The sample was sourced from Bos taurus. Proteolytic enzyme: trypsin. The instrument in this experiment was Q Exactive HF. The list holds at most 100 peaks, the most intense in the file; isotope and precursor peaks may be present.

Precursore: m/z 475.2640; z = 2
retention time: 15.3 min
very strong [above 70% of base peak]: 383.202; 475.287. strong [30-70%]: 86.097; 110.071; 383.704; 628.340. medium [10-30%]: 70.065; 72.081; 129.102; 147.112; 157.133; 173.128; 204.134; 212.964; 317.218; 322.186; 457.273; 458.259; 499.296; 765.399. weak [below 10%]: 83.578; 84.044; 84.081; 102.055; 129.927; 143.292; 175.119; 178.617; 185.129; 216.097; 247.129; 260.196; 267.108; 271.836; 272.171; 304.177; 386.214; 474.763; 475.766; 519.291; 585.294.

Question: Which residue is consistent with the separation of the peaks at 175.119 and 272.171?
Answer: Here the gap is 97.052, a match for proline (P) with its residue mass of 97.053.

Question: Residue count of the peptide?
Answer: 8 residues long.

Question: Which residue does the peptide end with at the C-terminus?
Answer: Arginine (R)

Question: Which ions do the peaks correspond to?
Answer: 175.119 = y1 +R; 272.171 = y2 +P; 386.214 = y3 +N; 499.296 = y4 +L; 628.340 = y5 +E; 765.399 = y6 +H; 383.202 = y6^2+; 185.129 = b2 +AI; 322.186 = b3 +H; 304.177 = b3-H2O; 157.133 = a2; 267.108 = int. HE; 70.065 = imm. P; 84.044 = imm. E-H2O; 86.097 = imm. L/I; 102.055 = imm. E; 110.071 = imm. H; 383.704 = y6^2+ iso1

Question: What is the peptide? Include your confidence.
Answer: AIHELNPR
P(correct): 0.99

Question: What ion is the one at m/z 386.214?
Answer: m/z 386.214 is y3: the last 3 residues (NPR), charge 1+.

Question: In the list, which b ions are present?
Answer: b2 and b3.

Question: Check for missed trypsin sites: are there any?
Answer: Zero missed sites.